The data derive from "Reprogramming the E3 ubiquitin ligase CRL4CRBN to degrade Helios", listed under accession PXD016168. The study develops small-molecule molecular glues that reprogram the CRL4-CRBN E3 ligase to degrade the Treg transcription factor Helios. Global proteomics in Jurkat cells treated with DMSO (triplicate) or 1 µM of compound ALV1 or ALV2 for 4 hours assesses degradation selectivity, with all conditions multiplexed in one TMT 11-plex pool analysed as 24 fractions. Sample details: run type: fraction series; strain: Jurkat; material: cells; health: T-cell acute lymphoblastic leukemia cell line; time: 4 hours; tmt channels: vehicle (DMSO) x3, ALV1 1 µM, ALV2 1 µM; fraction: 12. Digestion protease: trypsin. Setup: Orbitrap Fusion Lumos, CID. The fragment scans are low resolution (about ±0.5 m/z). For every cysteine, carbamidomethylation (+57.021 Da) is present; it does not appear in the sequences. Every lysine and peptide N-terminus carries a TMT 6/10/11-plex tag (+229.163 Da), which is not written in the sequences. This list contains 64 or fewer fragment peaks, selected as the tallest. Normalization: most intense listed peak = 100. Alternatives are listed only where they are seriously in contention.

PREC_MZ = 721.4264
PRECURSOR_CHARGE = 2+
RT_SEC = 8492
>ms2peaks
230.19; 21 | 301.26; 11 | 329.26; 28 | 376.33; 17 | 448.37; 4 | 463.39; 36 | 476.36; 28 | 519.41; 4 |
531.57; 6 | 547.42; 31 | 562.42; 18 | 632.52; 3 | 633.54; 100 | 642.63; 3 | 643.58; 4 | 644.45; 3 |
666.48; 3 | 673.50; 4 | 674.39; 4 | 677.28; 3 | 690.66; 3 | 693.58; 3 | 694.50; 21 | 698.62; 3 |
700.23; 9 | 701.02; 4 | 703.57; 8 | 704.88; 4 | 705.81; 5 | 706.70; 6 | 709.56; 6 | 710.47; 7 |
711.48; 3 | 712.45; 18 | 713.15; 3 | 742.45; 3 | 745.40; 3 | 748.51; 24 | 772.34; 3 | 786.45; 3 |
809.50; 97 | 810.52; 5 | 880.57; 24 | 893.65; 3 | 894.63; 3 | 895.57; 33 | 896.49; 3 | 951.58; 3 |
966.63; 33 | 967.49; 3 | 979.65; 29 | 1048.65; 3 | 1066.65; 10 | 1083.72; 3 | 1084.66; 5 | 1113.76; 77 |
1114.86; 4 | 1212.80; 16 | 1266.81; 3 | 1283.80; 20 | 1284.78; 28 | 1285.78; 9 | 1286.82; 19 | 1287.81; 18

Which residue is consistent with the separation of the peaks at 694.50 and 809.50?
The spacing comes out at 115.00. That corresponds to aspartate (D), residue mass 115.03.

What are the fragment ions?
633.54 is y_4, 809.50 is b_5, 1113.76 is y_8, 463.39 is y_2, 966.63 is y_7, 895.57 is y_6, 547.42 is b_3, 979.65 is b_7, 329.26 is b_1, 476.36 is b_2, 748.51 is y_5, 880.57 is b_6, 694.50 is b_4, 562.42 is y_3, 712.45 is precursor-18(2+), 376.33 is y_1, 301.26 is a_1, 1066.65 is b_8, 810.52 is b_5+i, 519.41 is a_3, 1114.86 is y_8+i, 666.48 is a_4, 896.49 is y_6+i, 967.49 is y_7+i, 1048.65 is b_8-18, 951.58 is a_7

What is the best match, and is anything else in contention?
{"VFAFDAVSK": "99%"}

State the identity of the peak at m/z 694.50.
That's b_4 at m/z 694.50, in other words the first 4 residues (VFAF), charge 1+.

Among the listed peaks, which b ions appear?
b1, b2, b3, b4, b5, b6, b7 and b8.